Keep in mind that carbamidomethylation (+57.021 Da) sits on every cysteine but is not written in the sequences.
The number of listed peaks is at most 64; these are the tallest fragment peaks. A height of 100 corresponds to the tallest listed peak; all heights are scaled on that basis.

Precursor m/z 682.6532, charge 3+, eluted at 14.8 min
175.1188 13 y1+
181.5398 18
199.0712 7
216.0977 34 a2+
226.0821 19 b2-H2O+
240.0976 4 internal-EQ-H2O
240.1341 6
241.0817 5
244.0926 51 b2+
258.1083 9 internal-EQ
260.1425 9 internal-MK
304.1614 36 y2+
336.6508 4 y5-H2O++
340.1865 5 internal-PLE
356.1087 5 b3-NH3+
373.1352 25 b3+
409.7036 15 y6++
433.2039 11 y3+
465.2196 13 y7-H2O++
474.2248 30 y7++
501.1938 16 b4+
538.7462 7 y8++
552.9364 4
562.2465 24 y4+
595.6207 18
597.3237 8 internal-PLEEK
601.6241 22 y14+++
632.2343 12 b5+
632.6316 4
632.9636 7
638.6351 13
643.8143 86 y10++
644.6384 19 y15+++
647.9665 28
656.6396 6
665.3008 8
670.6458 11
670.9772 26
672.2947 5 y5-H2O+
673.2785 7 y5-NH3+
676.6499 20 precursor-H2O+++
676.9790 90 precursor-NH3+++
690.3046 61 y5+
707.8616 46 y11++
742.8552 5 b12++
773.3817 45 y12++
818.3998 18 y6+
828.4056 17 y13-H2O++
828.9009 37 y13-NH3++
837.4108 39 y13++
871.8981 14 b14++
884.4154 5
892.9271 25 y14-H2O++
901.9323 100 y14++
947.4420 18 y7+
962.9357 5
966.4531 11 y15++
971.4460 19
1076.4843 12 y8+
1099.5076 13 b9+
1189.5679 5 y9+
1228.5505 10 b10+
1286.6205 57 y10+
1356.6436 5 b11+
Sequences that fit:
* NQ[Deamidated]EQMKPLEEKQEEER, 60%
* N[Deamidated]QEQMKPLEEKQEEER, 40%
Source protein: 26S proteasome regulatory subunit 4 (PSMC1, P62191)

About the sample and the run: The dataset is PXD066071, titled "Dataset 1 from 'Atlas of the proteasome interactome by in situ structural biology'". Origin (species): Homo sapiens. In situ photo-crosslinking (SDA, UV) of HCT116 cells with a tagged proteasome subunit, followed by pull-down and crosslinking mass spectrometry to map proteasome interactions. These runs are size-exclusion fractions of enriched crosslinked peptides from the 26S proteasome, measured with a BoxCar method. Recorded for this sample: treatment: in situ SDA crosslinking with UV; fraction: SEC fraction 10. Protein digestion was performed with trypsin. Data acquired on Orbitrap Eclipse.